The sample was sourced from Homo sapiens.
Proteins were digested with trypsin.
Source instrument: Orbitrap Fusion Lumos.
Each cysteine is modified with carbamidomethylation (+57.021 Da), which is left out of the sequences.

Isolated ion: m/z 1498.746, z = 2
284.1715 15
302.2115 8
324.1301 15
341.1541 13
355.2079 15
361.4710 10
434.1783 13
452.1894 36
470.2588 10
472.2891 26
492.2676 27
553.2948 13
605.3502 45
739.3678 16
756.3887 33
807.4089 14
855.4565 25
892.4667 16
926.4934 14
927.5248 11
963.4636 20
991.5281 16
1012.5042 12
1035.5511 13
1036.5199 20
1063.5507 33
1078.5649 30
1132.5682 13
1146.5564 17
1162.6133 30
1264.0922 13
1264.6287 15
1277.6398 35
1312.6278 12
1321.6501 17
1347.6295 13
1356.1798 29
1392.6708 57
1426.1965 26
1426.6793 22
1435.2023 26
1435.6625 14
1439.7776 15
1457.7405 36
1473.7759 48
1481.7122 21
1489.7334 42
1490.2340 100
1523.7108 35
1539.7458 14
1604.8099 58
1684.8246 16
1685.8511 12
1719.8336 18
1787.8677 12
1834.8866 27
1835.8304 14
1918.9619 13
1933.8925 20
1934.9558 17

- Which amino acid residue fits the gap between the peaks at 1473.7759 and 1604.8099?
  It works out to 131.0340, which fits methionine (M) (residue mass 131.0405).

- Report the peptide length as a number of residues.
  Residue count: 29.

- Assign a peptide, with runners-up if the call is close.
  {"VADALTNAVAHVDDMPNALSALSDLHAHK": "almost certain, 99%"}

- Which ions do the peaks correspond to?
  y2	284.1715
y3	355.2079
b5	470.2588
y4	492.2676
b6-H2O	553.2948
y5	605.3502
b8-NH3	739.3678
b8	756.3887
y7	807.4089
b9	855.4565
b10	926.4934
y9	991.5281
a11	1035.5511
b11	1063.5507
y10	1078.5649
b12	1162.6133
b13	1277.6398
b26-H2O++	1312.6278
b26++	1321.6501
y26++	1356.1798
b14	1392.6708
y14	1473.7759
p-H2O++	1489.7334
p-NH3++	1490.2340
b15	1523.7108
y15	1604.8099
y16	1719.8336
y17	1834.8866

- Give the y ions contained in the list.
  y2, y3, y4, y5, y7, y9, y10, y14, y15, y16, y17 and y26.

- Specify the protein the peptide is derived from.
  Hemoglobin subunit alpha (HBA1, P69905), residues 63 to 91.

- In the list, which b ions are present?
  b5, b8, b9, b10, b11, b12, b13, b14, b15 and b26.

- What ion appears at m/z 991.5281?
  You are looking at y9 at m/z 991.5281, which corresponds to the last 9 residues (ALSDLHAHK), charge 1+.